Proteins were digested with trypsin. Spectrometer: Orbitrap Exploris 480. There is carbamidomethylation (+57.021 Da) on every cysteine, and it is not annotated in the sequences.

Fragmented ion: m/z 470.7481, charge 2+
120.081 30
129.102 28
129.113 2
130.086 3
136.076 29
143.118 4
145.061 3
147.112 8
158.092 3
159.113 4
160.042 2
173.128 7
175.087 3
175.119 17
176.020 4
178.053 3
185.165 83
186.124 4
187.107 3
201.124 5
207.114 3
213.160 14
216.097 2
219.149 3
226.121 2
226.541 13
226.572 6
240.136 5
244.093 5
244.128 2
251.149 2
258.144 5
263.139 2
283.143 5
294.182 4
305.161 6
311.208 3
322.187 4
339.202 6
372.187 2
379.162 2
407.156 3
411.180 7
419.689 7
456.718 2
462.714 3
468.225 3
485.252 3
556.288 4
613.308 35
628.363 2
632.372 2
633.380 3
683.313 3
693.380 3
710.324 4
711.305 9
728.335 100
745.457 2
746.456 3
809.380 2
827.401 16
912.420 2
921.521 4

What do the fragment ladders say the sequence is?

With m/z 470.7481 and charge 2+, the precursor has a neutral mass of 939.482 Da.

Reading from the C-terminal end, the y series starts at water plus a proton (19.018):
y1 175.119: +156.101 = R
y2 322.187: +147.068 = F
y3 485.252: +163.065 = Y
y4 613.308: +128.056 = Q
y5 728.335: +115.027 = D
From the last y ion to the whole peptide (MH+): 212.15 = perhaps L/I + V (order unknown)

That gives [212.15 Da]DQYFR; these steps do not settle the rest.

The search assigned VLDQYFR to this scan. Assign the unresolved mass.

Gap 212.15 -> VL (212.152)
Its calculated mass is 939.481 Da, and the precursor gives 939.482.

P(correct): 0.98
Annotated peaks: 175.119 [y1]; 322.187 [y2]; 485.252 [y3]; 613.308 [y4]; 728.335 [y5]; 213.160 [b2]; 158.092 [y1-NH3]; 305.161 [y2-NH3]; 468.225 [y3-NH3]; 710.324 [y5-H2O]; 711.305 [y5-NH3]; 185.165 [a2]; 216.097 [int DQ-CO]; 244.093 [int DQ]; 407.156 [int DQY]; 120.081 [immonium F]; 129.113 [immonium R]; 136.076 [immonium Y]